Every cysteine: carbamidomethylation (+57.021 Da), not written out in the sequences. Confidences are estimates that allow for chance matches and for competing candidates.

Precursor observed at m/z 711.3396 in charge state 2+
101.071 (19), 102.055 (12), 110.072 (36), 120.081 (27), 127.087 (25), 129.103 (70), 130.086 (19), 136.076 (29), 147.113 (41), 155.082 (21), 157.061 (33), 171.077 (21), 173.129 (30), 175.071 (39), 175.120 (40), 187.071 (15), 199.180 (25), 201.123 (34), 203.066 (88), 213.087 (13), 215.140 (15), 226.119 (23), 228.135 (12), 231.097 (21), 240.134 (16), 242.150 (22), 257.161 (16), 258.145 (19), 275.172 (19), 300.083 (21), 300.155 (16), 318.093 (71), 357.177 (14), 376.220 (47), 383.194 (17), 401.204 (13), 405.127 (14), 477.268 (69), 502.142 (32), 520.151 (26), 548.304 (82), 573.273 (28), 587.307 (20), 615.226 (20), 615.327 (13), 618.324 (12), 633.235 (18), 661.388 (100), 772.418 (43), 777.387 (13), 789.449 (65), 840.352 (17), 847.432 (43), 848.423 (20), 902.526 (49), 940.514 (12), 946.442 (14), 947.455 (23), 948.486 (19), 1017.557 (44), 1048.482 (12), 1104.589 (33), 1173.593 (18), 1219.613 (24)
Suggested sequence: SDDSDLQLATTQK - high, 99%
PTMs: none
Calculated monoisotopic mass: 1420.6682 Da
Error: -2.5 ppm
Matched intensity: 60%
Bonds covered: 11 of 12
Protein's organism: Homo sapiens
Order taken from the database: S1-D2
Peak labels:
* 661.388 = y6
* 203.066 = b2
* 548.304 = y5
* 318.093 = b3
* 129.103 = y1-H2O
* 477.268 = y4
* 789.449 = y7
* 902.526 = y8
* 376.220 = y3
* 1017.557 = y9
* 772.418 = y7-NH3
* 147.113 = y1
* 175.071 = a2
* 1104.589 = y10
* 502.142 = b5-H2O
* 520.151 = b5
* 1219.613 = y11
* 242.150 = LQ internal
* 300.083 = b3-H2O
* 615.226 = b6-H2O
* 275.172 = y2
* 130.086 = y1-NH3
* 258.145 = y2-NH3
* 101.071 = Imm-Q
* 633.235 = b6
* 257.161 = y2-H2O
* 405.127 = b4
* 357.177 = DLQ internal

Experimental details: The sample derives from Homo sapiens. Sample details: material: lung tissue; clinical group: lung adenocarcinoma tumor; method: nanoLC-MS/MS, Q Exactive Plus, data-dependent, label-free. Fragment ions were generated by HCD.